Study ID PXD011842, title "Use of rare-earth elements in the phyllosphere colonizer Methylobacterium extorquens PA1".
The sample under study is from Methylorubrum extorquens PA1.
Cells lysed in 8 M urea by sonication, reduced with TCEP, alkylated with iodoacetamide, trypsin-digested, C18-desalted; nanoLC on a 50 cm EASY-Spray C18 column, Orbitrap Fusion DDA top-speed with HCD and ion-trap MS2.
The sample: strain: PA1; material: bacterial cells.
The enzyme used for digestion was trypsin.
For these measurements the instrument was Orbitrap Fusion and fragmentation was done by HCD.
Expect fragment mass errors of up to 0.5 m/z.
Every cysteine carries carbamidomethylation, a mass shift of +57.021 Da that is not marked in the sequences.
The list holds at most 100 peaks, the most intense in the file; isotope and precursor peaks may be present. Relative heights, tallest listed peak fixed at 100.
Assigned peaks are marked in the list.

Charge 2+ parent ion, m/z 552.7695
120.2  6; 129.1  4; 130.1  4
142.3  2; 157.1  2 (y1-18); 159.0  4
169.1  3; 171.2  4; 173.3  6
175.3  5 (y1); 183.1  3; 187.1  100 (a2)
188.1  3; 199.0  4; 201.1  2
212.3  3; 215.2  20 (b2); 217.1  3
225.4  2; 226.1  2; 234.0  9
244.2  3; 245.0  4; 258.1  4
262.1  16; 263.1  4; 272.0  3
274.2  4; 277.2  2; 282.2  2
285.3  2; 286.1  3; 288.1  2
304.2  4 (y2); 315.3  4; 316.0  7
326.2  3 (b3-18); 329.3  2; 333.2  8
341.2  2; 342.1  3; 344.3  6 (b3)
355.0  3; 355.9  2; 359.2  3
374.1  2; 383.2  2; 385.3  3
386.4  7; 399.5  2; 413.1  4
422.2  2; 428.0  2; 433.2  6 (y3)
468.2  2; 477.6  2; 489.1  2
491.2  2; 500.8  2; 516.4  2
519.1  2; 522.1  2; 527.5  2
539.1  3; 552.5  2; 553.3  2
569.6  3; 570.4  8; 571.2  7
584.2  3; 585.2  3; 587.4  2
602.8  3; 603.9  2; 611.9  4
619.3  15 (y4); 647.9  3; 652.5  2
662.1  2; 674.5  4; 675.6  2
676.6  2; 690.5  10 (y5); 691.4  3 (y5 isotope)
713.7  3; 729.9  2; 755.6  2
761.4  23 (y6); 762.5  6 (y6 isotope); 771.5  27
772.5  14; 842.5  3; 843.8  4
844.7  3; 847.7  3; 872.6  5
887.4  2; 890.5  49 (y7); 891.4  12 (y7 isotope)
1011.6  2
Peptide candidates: {"TIEAAWEER": 0.99}
Molecular formula: C48H73N13O17
Precursor error: -0.3 ppm
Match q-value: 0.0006
Observed mass: 1103.524 Da
Order taken from the database: T1-I2